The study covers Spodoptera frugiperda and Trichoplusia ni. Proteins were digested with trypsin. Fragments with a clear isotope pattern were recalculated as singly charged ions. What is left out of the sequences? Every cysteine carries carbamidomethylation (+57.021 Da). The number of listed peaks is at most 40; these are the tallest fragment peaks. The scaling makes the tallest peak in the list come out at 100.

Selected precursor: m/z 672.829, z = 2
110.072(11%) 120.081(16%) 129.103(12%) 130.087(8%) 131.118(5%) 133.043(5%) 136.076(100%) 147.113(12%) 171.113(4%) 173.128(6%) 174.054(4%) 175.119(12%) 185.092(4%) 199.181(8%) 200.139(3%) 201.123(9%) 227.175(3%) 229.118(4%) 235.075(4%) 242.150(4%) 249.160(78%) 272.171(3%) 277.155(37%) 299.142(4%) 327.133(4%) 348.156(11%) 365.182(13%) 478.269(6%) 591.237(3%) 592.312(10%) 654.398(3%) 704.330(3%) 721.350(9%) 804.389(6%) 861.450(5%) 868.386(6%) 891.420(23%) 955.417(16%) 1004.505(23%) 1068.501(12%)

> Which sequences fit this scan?
#1 YLLSM[Oxidation]ENLW[Dioxidation]K	strong

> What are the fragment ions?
{"136.076": "Y immonium", "249.160": "a2", "277.155": "b2", "891.420": "y7-CH4SO", "1004.505": "y8-CH4SO", "955.417": "y7", "365.182": "y2", "129.103": "y1-H2O", "147.113": "y1", "1068.501": "y8", "348.156": "y2-NH3", "592.312": "y4", "201.123": "internal LS", "721.350": "y5", "199.181": "internal LL-CO", "130.087": "y1-NH3", "804.389": "y6-CH4SO", "868.386": "y6", "478.269": "y3", "173.128": "internal LS-CO", "235.075": "internal SM[Oxidation]", "227.175": "internal LL", "704.330": "y5-NH3"}